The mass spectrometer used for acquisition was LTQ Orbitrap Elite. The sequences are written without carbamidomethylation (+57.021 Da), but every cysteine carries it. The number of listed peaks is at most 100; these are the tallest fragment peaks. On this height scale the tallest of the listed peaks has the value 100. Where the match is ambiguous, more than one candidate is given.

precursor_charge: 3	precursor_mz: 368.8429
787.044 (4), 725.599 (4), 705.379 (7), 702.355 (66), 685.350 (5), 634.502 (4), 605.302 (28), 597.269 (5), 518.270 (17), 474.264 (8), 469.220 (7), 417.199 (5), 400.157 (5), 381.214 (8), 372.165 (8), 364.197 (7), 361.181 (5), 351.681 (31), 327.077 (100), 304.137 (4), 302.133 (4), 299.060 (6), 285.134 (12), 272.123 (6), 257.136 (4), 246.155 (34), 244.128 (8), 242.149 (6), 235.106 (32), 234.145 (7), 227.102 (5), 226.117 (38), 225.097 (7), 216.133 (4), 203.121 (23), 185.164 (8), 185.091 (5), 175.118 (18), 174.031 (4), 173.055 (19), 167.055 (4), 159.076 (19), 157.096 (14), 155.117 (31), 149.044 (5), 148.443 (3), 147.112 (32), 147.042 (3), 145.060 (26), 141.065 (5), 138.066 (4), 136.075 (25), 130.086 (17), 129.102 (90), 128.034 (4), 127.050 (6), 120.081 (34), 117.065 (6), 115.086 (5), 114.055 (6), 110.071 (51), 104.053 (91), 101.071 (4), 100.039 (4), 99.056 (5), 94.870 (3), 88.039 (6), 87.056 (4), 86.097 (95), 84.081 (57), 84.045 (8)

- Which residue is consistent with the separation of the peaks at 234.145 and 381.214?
  They sit 147.069 apart, and that matches phenylalanine (F) (residue mass 147.068).

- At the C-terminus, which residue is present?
  Residue: lysine (K).

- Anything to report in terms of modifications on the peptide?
  Yes, the following: deamidation on N1.

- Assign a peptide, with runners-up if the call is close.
  #1 N[+0.9840]GVMPSHFSK (prob. 99%)

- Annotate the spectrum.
  147.112 y1+, 234.145 y2+, 381.214 y3+, 518.270 y4+, 605.302 y5+, 702.355 y6+, 351.681 y6++, 417.199 y7++, 173.055 b2+, 272.123 b3+, 129.102 y1-H2O+, 130.086 y1-NH3+, 216.133 y2-H2O+, 88.039 a1+, 145.060 a2+, 244.128 a3+, 372.165 internal SHF, 469.220 internal PSHF, 84.081 imm. K-NH3, 104.053 imm. M, 110.071 imm. H, 120.081 imm. F